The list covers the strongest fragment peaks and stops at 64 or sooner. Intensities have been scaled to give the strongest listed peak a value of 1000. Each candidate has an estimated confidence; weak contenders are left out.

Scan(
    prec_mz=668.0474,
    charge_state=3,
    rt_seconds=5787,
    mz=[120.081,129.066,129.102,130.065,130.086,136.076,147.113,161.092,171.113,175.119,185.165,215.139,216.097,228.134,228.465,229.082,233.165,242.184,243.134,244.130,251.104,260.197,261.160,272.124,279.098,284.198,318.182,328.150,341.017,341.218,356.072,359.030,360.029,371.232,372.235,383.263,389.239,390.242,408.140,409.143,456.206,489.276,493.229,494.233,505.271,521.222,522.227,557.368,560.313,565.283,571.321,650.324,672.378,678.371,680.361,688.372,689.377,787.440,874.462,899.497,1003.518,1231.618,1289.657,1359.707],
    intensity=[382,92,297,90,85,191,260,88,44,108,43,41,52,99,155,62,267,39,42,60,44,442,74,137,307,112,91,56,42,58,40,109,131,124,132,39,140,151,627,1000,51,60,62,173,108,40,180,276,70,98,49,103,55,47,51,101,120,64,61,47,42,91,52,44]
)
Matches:
1. LFGLLVKDIEAMDPSILK: 99%
Molecular formula: C93H156N20O26S; Monoisotopic mass: 2001.1220 Da; Bond coverage: 9 of 17; Source protein: Vesicle-fusing ATPase (NSF, P46459); Taxon: Homo sapiens
Labelled peaks: y1 = 147.113, y2 = 260.197, y5 = 557.368, y8 = 874.462, y9 = 1003.518, y11 = 1231.618, y12 = 1359.707, y12(2+) = 680.361, b2 = 261.160, b3 = 318.182, y1-18 = 129.102, y1-17 = 130.086, y2-18 = 242.184, a2 = 233.165, internal GLL = 284.198, internal GLLV = 383.263, immonium F = 120.081

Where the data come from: Origin (species): Homo sapiens. Proteolysis was carried out with trypsin. Which instrument and fragmentation? Orbitrap Exploris 480 and HCD.